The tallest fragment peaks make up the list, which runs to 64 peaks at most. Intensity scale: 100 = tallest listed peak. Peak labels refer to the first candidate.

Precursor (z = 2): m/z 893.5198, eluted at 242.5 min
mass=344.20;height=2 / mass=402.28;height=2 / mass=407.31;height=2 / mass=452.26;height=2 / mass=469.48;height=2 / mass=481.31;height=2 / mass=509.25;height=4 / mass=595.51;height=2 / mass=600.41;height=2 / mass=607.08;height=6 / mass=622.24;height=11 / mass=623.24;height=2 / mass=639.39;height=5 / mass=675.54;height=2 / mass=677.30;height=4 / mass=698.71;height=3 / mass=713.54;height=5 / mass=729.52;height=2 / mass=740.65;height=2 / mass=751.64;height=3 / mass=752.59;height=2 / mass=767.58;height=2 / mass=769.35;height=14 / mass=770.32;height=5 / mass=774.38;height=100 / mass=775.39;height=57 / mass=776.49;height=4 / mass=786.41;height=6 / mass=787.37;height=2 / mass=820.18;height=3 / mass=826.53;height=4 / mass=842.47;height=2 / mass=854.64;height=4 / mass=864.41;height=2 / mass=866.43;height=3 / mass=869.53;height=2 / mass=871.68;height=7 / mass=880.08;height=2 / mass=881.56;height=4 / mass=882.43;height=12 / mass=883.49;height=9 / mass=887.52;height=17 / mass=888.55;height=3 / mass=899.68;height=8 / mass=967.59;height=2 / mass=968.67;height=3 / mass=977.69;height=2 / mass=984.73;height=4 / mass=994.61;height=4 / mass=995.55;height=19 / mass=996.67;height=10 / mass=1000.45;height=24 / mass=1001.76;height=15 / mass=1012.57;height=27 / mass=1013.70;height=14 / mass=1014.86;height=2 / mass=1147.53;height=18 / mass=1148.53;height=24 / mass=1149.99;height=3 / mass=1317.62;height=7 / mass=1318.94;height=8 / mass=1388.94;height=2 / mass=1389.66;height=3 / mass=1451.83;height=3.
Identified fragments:
mz,ion
402.28,y3
677.30,y6
774.38,y7
887.52,y8
1000.45,y9
1147.53,y10
639.39,b7
786.41,b8
899.68,b9
1012.57,b10
869.53,y8-H2O
452.26,b5-NH3
509.25,b6-NH3
622.24,b7-NH3
769.35,b8-NH3
881.56,b9-H2O
882.43,b9-NH3
994.61,b10-H2O
995.55,b10-NH3
623.24,b7-NH3 13C
770.32,b8-NH3 13C
775.39,y7 13C
787.37,b8 13C
888.55,y8 13C
996.67,b10-NH3 13C
1013.70,b10 13C
Putative peptide: IGLNAGLFLIPAGFINR (99%)
Modified residues: none | Formula: C85H136N22O20 | Calculated mass: 1785.0301 Da | Precursor mass error: -2.8 ppm | Intensity explained: 70% | Bond coverage: 6 of 16 | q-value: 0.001 | Precursor neutral mass: 1785.025 Da

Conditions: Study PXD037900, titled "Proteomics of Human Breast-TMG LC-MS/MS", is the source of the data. Sample conditions: organism: Homo sapiens; material: decellularized breast tissue extracellular matrix; method: nanoLC-MS/MS, LTQ-Orbitrap Elite. For digestion, trypsin was used. Fragmentation mode: CID. Fragments were measured at unit resolution, so match them within 0.5 m/z.